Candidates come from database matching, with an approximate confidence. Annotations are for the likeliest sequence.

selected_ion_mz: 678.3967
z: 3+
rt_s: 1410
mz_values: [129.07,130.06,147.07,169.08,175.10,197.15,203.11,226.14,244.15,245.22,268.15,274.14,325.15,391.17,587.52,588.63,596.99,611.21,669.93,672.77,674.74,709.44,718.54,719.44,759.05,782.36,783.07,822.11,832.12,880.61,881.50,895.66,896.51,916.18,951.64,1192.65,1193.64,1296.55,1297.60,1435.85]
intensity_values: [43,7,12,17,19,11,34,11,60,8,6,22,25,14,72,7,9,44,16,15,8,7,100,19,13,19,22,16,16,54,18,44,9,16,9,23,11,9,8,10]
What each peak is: 129.07 [y1-H2O] | 147.07 [y1] | 175.10 [a2] | 203.11 [b2] | 226.14 [y2-H2O] | 244.15 [y2] | 274.14 [b3] | 391.17 [y3] | 587.52 [y16^3] | 611.21 [y17^3] | 669.93 [y12^2] | 672.77 [prec-H2O^3] | 709.44 [y13-H2O^2] | 718.54 [y13^2] | 782.36 [y14^2] | 822.11 [b16^2] | 832.12 [y15^2] | 880.61 [y16^2] | 895.66 [b17^2] | 916.18 [y17^2] | 951.64 [y18^2] | 1435.85 [y13]
Sequences that fit:
- MAAPVKPPATRPKPTVFPK (very strong)
Chemical formula: C95H157N25O22S
Calculated monoisotopic mass: 2032.1656 Da
Precursor mass error: +1.3 ppm
Backbone bonds with an ion: 10 of 18
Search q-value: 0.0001
Stretches of unproven order: P8-V16

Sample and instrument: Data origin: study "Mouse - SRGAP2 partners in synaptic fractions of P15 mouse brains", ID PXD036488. The sample was obtained from Mus musculus. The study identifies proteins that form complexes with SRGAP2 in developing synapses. Sample details: strain: Swiss; material: brain synaptic membrane fraction; time: postnatal day 15; extract: co-immunoprecipitation, on-bead tryptic digest. The digest was prepared with trypsin. Run on Orbitrap Fusion, fragmented with HCD. The fragment scans are low resolution (about ±0.5 m/z).